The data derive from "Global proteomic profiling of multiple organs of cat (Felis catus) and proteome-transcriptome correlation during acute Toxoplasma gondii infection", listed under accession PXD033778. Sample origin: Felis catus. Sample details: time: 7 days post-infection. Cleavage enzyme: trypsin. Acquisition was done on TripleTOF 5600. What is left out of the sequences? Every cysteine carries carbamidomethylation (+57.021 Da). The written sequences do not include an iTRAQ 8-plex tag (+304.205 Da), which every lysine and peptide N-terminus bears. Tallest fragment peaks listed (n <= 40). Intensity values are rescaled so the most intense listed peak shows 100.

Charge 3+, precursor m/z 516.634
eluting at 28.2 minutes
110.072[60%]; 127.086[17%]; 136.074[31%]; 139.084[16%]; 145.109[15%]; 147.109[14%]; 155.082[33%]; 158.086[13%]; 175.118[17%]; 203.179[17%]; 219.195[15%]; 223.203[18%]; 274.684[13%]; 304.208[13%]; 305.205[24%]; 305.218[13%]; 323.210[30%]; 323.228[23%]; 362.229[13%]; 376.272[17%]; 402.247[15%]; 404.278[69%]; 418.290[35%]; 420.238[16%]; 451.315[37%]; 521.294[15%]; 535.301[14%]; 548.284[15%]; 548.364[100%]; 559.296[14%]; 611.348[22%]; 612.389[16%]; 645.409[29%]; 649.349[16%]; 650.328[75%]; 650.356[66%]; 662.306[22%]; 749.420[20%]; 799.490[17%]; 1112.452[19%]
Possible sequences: {"VMDVPGPPK": "90%"}
Modifications: only the fixed ones; Elemental formula: C56[13C]14H118N16[15N]2O18S; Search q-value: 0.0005; Protein match: Titin (TTN, A0ABI8A553); Location: 18051-18059; Species: Felis catus
Identified fragments: [(274.68, "y2++"), (323.21, "y3++"), (404.28, "b1"), (451.32, "y1"), (548.36, "y2"), (645.41, "y3"), (650.36, "b3"), (749.42, "b4"), (799.49, "y5")]